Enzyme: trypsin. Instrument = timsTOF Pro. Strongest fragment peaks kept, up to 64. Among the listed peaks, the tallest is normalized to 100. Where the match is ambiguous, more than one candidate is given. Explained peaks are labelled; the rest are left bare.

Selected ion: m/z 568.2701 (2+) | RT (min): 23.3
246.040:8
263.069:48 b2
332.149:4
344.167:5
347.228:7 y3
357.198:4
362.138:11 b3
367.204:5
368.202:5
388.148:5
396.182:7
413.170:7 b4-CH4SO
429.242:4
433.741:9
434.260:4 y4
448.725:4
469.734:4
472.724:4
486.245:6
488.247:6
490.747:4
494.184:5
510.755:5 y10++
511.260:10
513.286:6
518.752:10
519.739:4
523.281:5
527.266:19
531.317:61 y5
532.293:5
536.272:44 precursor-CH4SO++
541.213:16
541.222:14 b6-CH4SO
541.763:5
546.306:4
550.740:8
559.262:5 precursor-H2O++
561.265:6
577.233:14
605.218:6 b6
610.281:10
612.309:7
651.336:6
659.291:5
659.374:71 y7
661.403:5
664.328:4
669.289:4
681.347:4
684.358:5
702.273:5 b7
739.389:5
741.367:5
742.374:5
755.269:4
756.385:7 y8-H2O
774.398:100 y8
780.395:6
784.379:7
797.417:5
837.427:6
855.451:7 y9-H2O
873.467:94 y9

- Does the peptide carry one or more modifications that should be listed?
  Affirmative: oxidation on M2.

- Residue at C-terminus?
  Residue: lysine (K).

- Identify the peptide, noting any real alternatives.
  DM[Oxidation]VDGAPSTVK
Reliability: very high

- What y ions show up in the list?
  y3, y4, y5, y7, y8, y9 and y10.

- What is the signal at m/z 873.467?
  mz=873.467; ion=y9; description=the last 9 residues (VDGAPSTVK), charge 1+

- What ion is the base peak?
  The identity of the m/z 774.398 peak is y8: the last 8 residues (DGAPSTVK), charge 1+.

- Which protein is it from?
  Large ribosomal subunit protein bL12 (rplL, A0A076IUH2), residues 89 to 99.